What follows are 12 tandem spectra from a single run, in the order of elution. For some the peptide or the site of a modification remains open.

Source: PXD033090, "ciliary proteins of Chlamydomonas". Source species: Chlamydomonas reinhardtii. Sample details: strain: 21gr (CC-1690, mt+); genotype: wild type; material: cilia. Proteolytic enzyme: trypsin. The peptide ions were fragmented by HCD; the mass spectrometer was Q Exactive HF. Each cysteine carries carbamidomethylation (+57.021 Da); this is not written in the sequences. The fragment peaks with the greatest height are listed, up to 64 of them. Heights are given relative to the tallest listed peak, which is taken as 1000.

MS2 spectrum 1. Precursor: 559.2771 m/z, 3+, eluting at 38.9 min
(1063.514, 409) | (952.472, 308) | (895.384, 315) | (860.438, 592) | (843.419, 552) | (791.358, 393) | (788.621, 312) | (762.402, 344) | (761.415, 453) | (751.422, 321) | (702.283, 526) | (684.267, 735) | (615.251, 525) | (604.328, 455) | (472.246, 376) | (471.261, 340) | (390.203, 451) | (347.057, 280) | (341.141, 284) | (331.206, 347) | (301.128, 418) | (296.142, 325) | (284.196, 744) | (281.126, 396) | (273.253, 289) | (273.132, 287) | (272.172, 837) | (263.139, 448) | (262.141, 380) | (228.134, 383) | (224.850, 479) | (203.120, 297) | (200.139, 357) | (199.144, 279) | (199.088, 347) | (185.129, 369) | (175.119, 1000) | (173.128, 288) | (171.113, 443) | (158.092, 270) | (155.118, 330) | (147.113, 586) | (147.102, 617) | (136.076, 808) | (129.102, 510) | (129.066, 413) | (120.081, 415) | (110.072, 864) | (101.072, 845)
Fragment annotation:
147.113 → y1
262.141 → y2
390.203 → y3
604.328 → y5
860.438 → y7
301.128 → b2
615.251 → b5
702.283 → b6
129.102 → y1-H2O
843.419 → y7-NH3
684.267 → b6-H2O
273.132 → a2
101.072 → immonium Q
110.072 → immonium H
136.076 → immonium Y
Putative IDs: {"HYGQESLQQTLQDK via the M+1 peak": "99%"}
PTMs: none
From protein: Uncharacterized protein (CHLRE_05g243801v5, A0A2K3DSB2)
Protein's organism: Chlamydomonas reinhardtii
Observed mass: 1674.809 Da (M+1 peak)

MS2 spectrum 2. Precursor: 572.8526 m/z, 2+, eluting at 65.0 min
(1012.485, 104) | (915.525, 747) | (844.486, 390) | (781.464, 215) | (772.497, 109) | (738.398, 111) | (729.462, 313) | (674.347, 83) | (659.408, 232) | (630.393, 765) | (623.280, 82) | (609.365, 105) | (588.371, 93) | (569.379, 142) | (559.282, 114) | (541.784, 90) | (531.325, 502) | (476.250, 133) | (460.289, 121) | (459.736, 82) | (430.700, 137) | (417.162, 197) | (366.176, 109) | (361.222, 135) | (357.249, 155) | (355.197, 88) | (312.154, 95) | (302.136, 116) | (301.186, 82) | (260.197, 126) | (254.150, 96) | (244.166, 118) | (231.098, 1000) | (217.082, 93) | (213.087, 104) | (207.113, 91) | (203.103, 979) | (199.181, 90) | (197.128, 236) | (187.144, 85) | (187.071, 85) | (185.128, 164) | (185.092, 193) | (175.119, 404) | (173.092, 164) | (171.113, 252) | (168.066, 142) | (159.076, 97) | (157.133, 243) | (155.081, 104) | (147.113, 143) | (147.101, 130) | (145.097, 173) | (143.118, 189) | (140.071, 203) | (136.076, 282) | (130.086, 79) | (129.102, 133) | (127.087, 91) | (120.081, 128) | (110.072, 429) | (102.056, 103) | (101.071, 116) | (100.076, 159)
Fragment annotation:
147.113 → y1
260.197 → y2
588.371 → y6
659.408 → y7
772.497 → y8
171.113 → b2
129.102 → y1-H2O
130.086 → y1-NH3
254.150 → b3-H2O
355.197 → b4-H2O
143.118 → a2
244.166 → a3
Putative IDs: {"VATTIASAAVIK": "90%"}
PTMs: none
Precursor error: +3.8 ppm
Observed mass: 1143.691 Da
Peptide ends: one end was not made by the enzyme

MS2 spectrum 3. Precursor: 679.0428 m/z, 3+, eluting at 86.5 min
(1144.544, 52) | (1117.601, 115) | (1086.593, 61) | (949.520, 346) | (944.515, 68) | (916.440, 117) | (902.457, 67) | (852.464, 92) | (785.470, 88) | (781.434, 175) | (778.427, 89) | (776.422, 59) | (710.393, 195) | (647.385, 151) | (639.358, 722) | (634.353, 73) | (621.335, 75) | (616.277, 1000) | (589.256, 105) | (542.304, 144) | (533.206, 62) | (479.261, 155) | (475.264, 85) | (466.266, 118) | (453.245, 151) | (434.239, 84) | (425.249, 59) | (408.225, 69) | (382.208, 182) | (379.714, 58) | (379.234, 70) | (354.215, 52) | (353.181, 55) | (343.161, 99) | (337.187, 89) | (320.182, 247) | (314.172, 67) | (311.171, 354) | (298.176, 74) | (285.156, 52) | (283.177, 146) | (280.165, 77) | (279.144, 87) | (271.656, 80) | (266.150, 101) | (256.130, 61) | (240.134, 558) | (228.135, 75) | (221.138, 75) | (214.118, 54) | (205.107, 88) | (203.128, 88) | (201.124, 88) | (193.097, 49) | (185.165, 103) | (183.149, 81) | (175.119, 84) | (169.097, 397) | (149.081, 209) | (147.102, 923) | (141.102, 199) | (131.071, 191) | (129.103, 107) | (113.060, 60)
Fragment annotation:
175.119 → y1
542.304 → y6
271.656 → y6^2+
639.358 → y7
320.182 → y7^2+
710.393 → y8
781.434 → y9
852.464 → y10
949.520 → y11
475.264 → y11^2+
1117.601 → y13
240.134 → b3
311.171 → b4
382.208 → b5
453.245 → b6
621.335 → b8
1086.593 → b13
283.177 → a4
354.215 → a5
425.249 → a6
214.118 → int. AAA
256.130 → int. SPA
266.150 → int. PAP
280.165 → int. PIS-H2O
298.176 → int. PIS
337.187 → int. APAP
353.181 → int. SPAP
379.234 → int. PAPI
408.225 → int. PAAAP
466.266 → int. PAPIS
479.261 → int. PAAAPA
Putative IDs: {"AAPAAAPAPISPAPAAAPPAAGAR": "98%"}
PTMs: none
Precursor error: +2.7 ppm
From protein: Uncharacterized protein (CHLRE_17g735350v5, A0A2K3CRC2)
Protein's organism: Chlamydomonas reinhardtii
Observed mass: 2034.107 Da
Peptide ends: one end was not made by the enzyme

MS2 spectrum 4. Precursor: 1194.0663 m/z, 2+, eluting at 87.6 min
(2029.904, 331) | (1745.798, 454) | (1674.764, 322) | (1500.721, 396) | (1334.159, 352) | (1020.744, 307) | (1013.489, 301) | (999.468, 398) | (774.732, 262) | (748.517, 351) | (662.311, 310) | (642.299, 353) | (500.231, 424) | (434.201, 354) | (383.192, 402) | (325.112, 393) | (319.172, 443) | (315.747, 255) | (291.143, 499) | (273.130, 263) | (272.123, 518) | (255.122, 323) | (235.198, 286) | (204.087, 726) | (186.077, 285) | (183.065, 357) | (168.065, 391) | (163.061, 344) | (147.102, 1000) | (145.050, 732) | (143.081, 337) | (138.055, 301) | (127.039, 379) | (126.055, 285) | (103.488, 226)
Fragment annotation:
319.172 → y3
434.201 → y4
662.311 → y6
999.468 → y9
143.081 → b2
272.123 → b3
500.231 → b5
642.299 → b7
Putative IDs: {"AAEVEAAASSGNTEVTHVLDDGSR via the M+1 peak": "80%", "AAEVEAAASSGN(+0.98)TEVTHVLDDGSR": "10%"}
From protein: ABC transporter domain-containing protein (CHLRE_14g613950v5, A0A2K3CXF3)
Protein's organism: Chlamydomonas reinhardtii
Observed mass: 2386.118 Da (M+1 peak)

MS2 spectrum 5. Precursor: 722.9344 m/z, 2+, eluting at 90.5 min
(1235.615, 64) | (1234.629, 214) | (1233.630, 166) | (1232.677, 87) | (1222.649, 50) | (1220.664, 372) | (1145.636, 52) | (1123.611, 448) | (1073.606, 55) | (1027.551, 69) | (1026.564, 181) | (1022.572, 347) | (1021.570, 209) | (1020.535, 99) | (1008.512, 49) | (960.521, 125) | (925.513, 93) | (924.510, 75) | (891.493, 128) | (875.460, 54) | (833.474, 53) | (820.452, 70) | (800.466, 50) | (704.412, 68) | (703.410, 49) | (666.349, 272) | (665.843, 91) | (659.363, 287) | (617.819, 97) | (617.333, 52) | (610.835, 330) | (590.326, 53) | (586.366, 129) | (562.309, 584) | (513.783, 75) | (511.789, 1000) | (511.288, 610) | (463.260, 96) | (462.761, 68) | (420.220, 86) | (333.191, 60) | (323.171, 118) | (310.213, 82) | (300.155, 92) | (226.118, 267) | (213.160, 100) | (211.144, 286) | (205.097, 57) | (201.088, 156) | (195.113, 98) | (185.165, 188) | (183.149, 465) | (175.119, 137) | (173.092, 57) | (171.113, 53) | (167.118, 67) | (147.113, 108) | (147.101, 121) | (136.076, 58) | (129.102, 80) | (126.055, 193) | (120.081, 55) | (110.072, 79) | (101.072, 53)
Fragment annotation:
147.113 → y1
924.510 → y8
462.761 → y8^2+
1021.570 → y9
511.288 → y9^2+
213.160 → b2
310.213 → b3
129.102 → y1-H2O
185.165 → a2
110.072 → immonium H
463.260 → y8^2+ 13C
511.789 → y9^2+ 13C
925.513 → y8 13C
1022.572 → y9 13C
Putative IDs: {"LVPLPPEHTLTVK via the M+1 peak": "50%", "none of these": "50%"}
Observed mass: 1443.854 Da (M+1 peak)

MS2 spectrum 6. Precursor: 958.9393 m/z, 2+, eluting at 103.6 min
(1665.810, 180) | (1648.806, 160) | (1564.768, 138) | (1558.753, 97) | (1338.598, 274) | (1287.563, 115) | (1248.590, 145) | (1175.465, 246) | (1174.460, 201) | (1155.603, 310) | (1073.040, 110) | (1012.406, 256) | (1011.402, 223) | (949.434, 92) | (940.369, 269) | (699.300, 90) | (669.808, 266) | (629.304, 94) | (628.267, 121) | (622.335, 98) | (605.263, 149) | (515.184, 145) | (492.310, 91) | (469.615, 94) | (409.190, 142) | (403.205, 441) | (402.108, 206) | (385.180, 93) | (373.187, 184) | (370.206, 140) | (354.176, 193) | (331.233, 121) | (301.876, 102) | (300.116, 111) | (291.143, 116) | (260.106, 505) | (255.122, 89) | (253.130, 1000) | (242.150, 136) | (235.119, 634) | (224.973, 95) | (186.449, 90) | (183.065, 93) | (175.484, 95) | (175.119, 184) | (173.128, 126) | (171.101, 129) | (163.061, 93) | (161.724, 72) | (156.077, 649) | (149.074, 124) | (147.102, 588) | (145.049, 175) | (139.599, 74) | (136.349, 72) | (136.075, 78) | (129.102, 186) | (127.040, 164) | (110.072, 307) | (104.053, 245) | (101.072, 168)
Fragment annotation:
175.119 → y1
403.205 → y4
605.263 → y6
940.369 → y9
1011.402 → y10
1174.460 → y11
1287.563 → y12
260.106 → b2
373.187 → b3
629.304 → b5
699.300 → y13-H2O^2+
949.434 → prec-H2O^2+
370.206 → int. QLQ
101.072 → immonium Q
104.053 → immonium M
136.075 → immonium Y
1012.406 → y10 13C
1175.465 → y11 13C
Putative IDs: {"MQLQQLYAGYDSDGNGR via the M+1 peak": "99%"}
PTMs: none
From protein: EF-hand domain-containing protein (CHLRE_05g242200v5, A0A2K3DSF6)
Protein's organism: Chlamydomonas reinhardtii
Observed mass: 1915.864 Da (M+1 peak)

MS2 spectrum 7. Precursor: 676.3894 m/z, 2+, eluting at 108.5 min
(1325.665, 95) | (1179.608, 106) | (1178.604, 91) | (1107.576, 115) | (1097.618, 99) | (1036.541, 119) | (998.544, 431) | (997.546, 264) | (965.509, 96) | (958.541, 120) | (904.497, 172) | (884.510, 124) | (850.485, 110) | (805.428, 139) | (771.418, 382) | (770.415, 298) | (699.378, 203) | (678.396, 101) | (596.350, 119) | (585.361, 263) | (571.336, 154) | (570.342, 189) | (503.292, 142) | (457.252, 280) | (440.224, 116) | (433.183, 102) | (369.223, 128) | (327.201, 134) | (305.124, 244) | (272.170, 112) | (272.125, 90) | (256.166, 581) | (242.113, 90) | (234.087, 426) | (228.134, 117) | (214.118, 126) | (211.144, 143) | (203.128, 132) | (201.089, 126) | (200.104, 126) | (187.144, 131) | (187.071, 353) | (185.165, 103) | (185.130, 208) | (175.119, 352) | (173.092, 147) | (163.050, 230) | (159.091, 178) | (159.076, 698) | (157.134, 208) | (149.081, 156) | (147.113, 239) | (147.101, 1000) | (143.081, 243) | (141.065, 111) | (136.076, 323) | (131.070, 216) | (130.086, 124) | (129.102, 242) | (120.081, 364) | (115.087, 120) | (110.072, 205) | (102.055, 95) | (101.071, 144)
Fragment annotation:
175.119 → y1
457.252 → y4
570.342 → y5
699.378 → y6
770.415 → y7
997.546 → y9
143.081 → b2
256.166 → b3
440.224 → y4-NH3
596.350 → y11-H2O^2+
115.087 → a2
327.201 → int. LVN
102.055 → immonium E
Putative IDs: {"AALVNLAELPANR": "99%"}
PTMs: none
Precursor error: +1.7 ppm
From protein: Uncharacterized protein (CHLRE_16g679700v5, A0A2K3CV68)
Protein's organism: Chlamydomonas reinhardtii
Observed mass: 1350.764 Da
Peptide ends: one end was not made by the enzyme

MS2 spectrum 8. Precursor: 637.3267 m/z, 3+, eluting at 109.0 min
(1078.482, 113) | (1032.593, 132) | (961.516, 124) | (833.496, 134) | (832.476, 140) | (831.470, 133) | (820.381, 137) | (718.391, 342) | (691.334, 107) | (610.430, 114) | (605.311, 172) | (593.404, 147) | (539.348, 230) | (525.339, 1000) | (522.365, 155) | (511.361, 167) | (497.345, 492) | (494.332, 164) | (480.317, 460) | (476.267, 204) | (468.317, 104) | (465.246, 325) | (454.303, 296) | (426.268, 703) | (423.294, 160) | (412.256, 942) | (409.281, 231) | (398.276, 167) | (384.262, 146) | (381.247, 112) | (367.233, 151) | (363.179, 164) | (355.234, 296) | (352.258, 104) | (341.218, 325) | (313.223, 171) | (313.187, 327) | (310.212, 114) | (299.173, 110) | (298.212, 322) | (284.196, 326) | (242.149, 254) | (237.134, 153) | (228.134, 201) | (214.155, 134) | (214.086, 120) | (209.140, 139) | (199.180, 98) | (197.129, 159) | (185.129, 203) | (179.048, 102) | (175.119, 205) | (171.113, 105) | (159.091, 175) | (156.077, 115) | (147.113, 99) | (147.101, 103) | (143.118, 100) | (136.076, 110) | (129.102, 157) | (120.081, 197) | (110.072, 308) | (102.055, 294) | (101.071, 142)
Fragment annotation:
175.119 → y1
363.179 → y3
476.267 → y4
605.311 → y5
718.391 → y6
831.470 → y7
237.134 → b2
465.246 → b4
691.334 → b6
820.381 → b7
209.140 → a2
101.071 → immonium Q
102.055 → immonium E
110.072 → immonium H
832.476 → y7 13C
Putative IDs: {"HVVEPEEEQILEIGMR via the M+2 peak": "99%"}
PTMs: none
From protein: Cilia- and flagella-associated protein 74 (CFAP74, D4P3R7)
Protein's organism: Chlamydomonas reinhardtii
Observed mass: 1908.958 Da (M+2 peak)

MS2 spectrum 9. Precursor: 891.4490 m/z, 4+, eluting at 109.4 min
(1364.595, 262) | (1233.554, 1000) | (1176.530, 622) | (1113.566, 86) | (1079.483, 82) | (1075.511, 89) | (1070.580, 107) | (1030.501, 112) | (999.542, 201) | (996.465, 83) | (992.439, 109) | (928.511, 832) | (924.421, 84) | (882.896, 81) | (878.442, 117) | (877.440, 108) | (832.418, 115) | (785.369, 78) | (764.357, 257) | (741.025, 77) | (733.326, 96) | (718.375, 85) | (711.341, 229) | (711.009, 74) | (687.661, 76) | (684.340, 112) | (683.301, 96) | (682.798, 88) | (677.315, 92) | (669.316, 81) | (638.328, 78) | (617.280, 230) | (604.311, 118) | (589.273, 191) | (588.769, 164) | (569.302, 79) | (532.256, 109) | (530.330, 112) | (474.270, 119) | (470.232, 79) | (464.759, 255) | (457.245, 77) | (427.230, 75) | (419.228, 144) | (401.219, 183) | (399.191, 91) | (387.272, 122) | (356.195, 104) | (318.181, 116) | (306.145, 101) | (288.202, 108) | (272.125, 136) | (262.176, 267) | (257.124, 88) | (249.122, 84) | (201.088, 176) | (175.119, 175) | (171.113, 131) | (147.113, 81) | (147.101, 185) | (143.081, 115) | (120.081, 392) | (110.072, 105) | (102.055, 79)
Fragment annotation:
175.119 → y1
288.202 → y2
1113.566 → y20^2+
419.228 → b9^2+
1030.501 → b22-H2O^2+
102.055 → immonium E
110.072 → immonium H
120.081 → immonium F
Putative IDs: {"VGGAPDALRNSIN(+0.98)ASSASSSSFSQQHQHLLEPLR": "15%", "VGGAPDALRN(+0.98)SINASSASSSSFSQQHQHLLEPLR": "15%", "none of these": "70%"}
Observed mass: 3561.767 Da

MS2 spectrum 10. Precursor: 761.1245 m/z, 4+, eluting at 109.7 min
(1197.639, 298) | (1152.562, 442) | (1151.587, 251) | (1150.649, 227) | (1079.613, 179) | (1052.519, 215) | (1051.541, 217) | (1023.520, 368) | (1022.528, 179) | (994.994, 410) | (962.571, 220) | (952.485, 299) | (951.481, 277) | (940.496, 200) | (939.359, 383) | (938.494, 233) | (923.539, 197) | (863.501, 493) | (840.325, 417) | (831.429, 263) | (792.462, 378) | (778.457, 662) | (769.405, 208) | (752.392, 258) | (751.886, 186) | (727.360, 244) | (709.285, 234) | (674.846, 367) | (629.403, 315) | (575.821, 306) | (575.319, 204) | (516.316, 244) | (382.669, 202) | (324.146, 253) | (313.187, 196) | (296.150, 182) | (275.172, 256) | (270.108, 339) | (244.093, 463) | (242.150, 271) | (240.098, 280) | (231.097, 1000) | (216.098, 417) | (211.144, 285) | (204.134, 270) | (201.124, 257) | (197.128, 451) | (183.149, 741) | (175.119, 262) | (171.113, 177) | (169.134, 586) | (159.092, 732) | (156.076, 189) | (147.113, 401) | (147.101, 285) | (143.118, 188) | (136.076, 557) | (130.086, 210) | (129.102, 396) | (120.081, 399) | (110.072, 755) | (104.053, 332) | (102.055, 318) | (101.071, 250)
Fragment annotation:
147.113 → y1
516.316 → y4
629.403 → y5
792.462 → y6
863.501 → y7
962.571 → y8
951.481 → y16^2+
994.994 → y17^2+
1051.541 → y18^2+
244.093 → b2
709.285 → b6
840.325 → b7
129.102 → y1-H2O
130.086 → y1-NH3
216.098 → a2
101.071 → immonium Q
102.055 → immonium E
104.053 → immonium M
110.072 → immonium H
136.076 → immonium Y
Putative IDs: {"NEAQHEMVLSDESEHDKVVAYLQQLK via the M+1 peak": "90%"}
PTMs: none
From protein: AAA+ ATPase domain-containing protein (CHLRE_14g627576v5, A0A2K3CYE9)
Protein's organism: Chlamydomonas reinhardtii
Observed mass: 3040.469 Da (M+1 peak)

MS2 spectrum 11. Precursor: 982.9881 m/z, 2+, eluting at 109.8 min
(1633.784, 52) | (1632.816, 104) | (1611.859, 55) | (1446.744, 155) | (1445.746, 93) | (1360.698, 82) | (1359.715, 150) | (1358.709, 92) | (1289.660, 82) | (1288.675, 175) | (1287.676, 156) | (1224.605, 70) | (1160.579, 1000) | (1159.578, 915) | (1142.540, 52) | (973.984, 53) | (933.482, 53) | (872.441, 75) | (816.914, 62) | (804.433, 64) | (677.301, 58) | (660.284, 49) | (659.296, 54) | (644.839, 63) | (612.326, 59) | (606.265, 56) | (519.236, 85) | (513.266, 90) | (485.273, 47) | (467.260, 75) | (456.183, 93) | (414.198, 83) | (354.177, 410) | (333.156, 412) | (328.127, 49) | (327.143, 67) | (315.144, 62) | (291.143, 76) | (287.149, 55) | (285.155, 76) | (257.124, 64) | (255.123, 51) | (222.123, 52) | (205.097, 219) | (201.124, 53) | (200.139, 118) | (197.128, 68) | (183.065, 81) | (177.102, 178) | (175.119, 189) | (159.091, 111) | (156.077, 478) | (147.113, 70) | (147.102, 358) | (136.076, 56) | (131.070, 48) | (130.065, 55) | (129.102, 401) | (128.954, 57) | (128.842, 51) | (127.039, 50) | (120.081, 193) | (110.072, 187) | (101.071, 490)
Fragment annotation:
175.119 → y1
804.433 → y7
933.482 → y8
1159.578 → y10
1287.676 → y11
1358.709 → y12
1445.746 → y13
205.097 → b2
333.156 → b3
519.236 → b4
606.265 → b5
677.301 → b6
315.144 → b3-H2O
659.296 → b6-H2O
660.284 → b6-NH3
177.102 → a2
973.984 → prec-NH3^2+
101.071 → immonium Q
120.081 → immonium F
159.091 → immonium W
1160.579 → y10 13C
1288.675 → y11 13C
1359.715 → y12 13C
1446.744 → y13 13C
Putative IDs: {"GFQWSAKPEEVTMALNR via the M+1 peak": "98%"}
PTMs: none
From protein: AAA+ ATPase domain-containing protein (CHLRE_14g627576v5, A0A2K3CYE9)
Protein's organism: Chlamydomonas reinhardtii
Observed mass: 1963.962 Da (M+1 peak)

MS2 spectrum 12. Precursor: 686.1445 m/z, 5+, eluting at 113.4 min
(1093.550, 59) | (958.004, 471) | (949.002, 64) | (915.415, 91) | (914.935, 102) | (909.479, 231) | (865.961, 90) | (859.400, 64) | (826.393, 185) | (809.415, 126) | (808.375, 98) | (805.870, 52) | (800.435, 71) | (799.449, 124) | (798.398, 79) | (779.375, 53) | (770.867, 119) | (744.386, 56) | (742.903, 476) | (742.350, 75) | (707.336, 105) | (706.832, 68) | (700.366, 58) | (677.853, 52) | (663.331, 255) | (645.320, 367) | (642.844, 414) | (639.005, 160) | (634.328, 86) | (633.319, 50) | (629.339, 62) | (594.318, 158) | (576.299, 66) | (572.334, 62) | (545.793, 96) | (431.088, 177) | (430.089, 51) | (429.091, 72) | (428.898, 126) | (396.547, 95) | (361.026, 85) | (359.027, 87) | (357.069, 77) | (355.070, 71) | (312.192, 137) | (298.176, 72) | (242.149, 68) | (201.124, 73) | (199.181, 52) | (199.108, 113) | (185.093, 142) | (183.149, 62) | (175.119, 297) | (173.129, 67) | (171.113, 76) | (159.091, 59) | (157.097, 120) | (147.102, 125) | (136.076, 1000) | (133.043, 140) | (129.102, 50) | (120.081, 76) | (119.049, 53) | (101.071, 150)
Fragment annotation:
175.119 → y1
545.793 → y9^2+
594.318 → y10^2+
396.547 → y10^3+
642.844 → y11^2+
428.898 → y11^3+
742.903 → y13^2+
799.449 → y14^2+
199.108 → b2
312.192 → b3
700.366 → b7
706.832 → b12^2+
742.350 → b13^2+
770.867 → b14^2+
634.328 → y11-NH3^2+
677.853 → y12-NH3^2+
171.113 → a2
157.097 → int. SP-CO
173.129 → int. IS-CO
185.093 → int. SP
201.124 → int. IS
242.149 → int. QL
298.176 → int. ISP
101.071 → immonium Q
120.081 → immonium F
133.043 → immonium C(cam)
136.076 → immonium Y
159.091 → immonium W
707.336 → b12^2+ 13C
Putative IDs: {"TPLPFGSPHWYEAGCQLISPPPHRPLEADR via the M+1 peak": "90%"}
PTMs: only the fixed ones
From protein: EF-hand domain-containing protein (CHLRE_14g618750v5, A0A2K3CXT1)
Protein's organism: Chlamydomonas reinhardtii
Observed mass: 3425.686 Da (M+1 peak)